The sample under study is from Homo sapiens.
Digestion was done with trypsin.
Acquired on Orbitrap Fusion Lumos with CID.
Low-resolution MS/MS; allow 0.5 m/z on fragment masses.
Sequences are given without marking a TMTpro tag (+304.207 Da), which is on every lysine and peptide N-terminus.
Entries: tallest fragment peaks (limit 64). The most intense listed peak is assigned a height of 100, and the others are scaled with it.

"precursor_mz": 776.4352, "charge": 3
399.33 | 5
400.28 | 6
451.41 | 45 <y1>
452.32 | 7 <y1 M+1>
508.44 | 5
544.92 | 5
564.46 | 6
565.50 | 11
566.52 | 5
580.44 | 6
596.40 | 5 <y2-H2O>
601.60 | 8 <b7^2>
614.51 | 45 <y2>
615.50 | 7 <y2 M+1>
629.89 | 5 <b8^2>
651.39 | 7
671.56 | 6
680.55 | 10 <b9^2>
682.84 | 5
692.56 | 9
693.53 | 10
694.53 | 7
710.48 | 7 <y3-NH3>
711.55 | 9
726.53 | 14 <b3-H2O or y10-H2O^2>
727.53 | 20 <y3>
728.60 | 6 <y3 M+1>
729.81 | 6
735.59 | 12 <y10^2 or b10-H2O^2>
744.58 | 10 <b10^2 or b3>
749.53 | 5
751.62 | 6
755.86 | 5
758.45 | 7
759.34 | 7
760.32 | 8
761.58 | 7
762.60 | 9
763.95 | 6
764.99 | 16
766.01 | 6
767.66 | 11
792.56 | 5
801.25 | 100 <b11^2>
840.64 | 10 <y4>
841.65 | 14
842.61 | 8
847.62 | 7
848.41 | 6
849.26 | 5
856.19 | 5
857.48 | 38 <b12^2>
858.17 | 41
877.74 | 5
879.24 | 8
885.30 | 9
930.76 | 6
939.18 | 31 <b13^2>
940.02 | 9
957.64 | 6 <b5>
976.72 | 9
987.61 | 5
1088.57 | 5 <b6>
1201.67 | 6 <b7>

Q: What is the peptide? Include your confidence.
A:
1. EYFNVMLGTQLLYK [99%]

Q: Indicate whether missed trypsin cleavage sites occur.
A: None.

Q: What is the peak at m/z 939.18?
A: The ion b13^2 gives the peak at m/z 939.18; it corresponds to the first 13 residues (EYFNVMLGTQLLY), charge 2+.